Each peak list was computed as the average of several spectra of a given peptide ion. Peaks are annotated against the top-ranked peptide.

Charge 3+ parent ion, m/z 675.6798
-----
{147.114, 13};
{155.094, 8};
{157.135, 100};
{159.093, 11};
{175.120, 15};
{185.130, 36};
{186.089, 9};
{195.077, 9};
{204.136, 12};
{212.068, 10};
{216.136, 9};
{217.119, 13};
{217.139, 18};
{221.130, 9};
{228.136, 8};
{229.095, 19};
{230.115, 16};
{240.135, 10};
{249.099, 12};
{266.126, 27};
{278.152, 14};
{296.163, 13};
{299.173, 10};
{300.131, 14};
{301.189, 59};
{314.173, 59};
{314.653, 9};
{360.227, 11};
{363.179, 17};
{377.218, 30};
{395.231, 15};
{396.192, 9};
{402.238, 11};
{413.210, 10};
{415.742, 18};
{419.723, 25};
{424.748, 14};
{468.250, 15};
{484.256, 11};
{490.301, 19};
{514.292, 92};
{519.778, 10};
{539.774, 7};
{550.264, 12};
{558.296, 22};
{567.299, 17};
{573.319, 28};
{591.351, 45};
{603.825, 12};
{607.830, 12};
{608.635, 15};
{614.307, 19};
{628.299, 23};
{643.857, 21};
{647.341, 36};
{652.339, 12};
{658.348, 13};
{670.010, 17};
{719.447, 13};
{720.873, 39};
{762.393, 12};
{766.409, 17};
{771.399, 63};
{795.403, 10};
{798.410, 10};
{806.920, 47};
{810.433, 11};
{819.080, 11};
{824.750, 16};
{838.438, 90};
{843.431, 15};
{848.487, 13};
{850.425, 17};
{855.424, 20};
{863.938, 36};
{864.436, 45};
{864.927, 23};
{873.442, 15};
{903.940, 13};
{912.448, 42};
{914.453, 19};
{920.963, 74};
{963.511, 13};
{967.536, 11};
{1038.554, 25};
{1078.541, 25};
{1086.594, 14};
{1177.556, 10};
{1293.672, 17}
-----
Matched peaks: 157.135 [a2], 175.120 [y1], 185.130 [b2], 186.089 [internal NA], 216.136 [internal SK], 228.136 [internal LN], 229.095 [internal NN], 299.173 [b3], 300.131 [internal NNA], 360.227 [y6²⁺], 377.218 [y3], 396.192 [b4-NH3], 413.210 [b4], 415.742 [y7-H2O²⁺], 424.748 [y7²⁺], 484.256 [b5], 490.301 [y4], 539.774 [y9²⁺], 567.299 [b6-H2O], 591.351 [y5], 603.825 [y10²⁺], 614.307 [y16³⁺], 647.341 [y11²⁺], 670.010 [precursor-NH3³⁺], 719.447 [y6], 720.873 [y12²⁺], 762.393 [y13-H2O²⁺], 771.399 [y13²⁺], 798.410 [y14-NH3²⁺], 806.920 [y14²⁺], 848.487 [y7], 855.424 [y15-NH3²⁺], 863.938 [y15²⁺], 864.436 [y15²⁺+i], 864.927 [y15²⁺+2i], 912.448 [y16-NH3²⁺], 920.963 [y16²⁺], 963.511 [y8], 1078.541 [y9], 1177.556 [b11], 1293.672 [y11]
Top hit: ALNNATFSKDDEKTITTR
Estimated probability: 99%
Close rivals: none
Elemental formula: C85H141N25O32
Calculated monoisotopic mass: 2024.0174 Da
Intensity explained: 51%
Backbone bonds with an ion: 15 of 17
Order not shown by the fragments: A1-L2

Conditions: The sample material stems from Escherichia coli. Spectra were acquired by HCD fragmentation.